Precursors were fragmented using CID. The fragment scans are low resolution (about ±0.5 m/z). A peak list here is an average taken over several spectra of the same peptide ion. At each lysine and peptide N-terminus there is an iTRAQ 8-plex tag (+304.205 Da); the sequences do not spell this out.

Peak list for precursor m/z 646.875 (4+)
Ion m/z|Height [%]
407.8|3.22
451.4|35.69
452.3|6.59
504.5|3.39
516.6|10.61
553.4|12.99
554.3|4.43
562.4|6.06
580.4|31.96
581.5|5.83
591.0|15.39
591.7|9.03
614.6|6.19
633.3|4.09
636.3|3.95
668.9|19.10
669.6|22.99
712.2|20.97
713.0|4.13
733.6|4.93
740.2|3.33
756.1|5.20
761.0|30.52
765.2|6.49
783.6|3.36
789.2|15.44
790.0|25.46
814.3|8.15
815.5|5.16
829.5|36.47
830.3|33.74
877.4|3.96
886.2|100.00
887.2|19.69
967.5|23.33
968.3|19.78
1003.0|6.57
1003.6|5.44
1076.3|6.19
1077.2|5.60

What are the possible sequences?
FKFPVDSVELYAEK [firm, 99%]

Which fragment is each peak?
y_1 = 451.4; y_2 = 580.4; y_4 = 814.3; y_4++ = 407.8; b_3++ = 516.6; b_5++ = 614.6; b_8++ = 765.2; b_9++ = 829.5; b_10++ = 886.2; b_11++ = 967.5; y_2-H2O = 562.4; b_8-H2O++ = 756.1; y_2 isotope = 581.5; y_4 isotope = 815.5

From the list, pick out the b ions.
b3, b5, b8, b9, b10 and b11.

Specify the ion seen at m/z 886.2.
m/z 886.2 is due to b_10++, that is, the first 10 residues (FKFPVDSVEL), charge 2+.

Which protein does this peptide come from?
Small ribosomal subunit protein uS3z (RPS3A, Q9SIP7), residues 77 to 90 (other genes whose proteins hold it: 1).

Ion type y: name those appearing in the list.
y1, y2 and y4.